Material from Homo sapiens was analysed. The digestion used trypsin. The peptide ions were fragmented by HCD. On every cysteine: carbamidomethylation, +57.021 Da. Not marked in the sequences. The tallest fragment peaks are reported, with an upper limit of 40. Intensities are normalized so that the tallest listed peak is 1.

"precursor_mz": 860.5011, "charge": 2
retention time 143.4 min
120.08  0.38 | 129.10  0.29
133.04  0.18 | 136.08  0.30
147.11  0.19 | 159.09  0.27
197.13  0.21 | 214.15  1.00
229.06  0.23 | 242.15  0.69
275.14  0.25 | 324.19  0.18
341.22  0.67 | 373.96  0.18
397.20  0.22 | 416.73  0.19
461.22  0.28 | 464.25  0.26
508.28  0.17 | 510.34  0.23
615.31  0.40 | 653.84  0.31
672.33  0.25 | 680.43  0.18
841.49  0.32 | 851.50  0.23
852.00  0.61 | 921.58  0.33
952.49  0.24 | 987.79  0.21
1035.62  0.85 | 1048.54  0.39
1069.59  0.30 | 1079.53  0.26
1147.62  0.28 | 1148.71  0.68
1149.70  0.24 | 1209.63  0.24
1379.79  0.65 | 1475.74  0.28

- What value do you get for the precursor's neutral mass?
  1718.988 Da, the result of (m/z minus 1.00728) times 2.

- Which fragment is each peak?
  y1+	147.11
y4+	510.34
y6+	680.43
y9+	921.58
y10+	1035.62
y11+	1148.71
y13+	1379.79
b2+	242.15
b3+	341.22
y1-H2O+	129.10
b3-NH3+	324.19
b9-NH3+	952.49
a2+	214.15
precursor-H2O++	851.50
precursor-NH3++	852.00
imm C(cam)	133.04

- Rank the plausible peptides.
  1. QLVCALNGLAGIHIIK | 99%